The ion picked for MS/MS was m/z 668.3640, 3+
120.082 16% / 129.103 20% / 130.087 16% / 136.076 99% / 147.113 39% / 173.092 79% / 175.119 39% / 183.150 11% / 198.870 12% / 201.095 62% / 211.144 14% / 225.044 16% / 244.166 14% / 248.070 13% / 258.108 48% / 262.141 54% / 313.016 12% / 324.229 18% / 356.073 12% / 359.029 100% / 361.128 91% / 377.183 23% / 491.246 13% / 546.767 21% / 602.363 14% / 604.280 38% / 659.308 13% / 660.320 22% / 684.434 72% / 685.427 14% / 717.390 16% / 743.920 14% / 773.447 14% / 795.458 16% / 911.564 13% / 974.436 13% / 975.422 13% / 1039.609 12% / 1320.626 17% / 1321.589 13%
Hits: {"AEGFIHTAHQVQPLIVDK": "fairly confident, 90%"}
Mods: none
Molecular formula: C91H143N25O26
Intensity explained: 39%
Bonds covered: 6 of 17
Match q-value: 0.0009
From protein: Cytokinin riboside 5'-monophosphate phosphoribohydrolase (BruAb1_0461, Q57ES8)
Location: 157-174
Species: Brucella abortus
Labelled peaks:
120.082 → immonium F
129.103 → y1-H2O
130.087 → y1-NH3
147.113 → y1
173.092 → a2
258.108 → b3
262.141 → y2
324.229 → int. PLI
546.767 → b10++
660.320 → b12++
684.434 → y6
795.458 → y7-NH3
911.564 → y8
1039.609 → y9

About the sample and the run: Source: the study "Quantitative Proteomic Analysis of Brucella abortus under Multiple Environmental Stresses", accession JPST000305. The sample material stems from Brucella abortus. Sample details: strain: 104-M; material: cells. Digestion protease: trypsin. The data come from Q Exactive.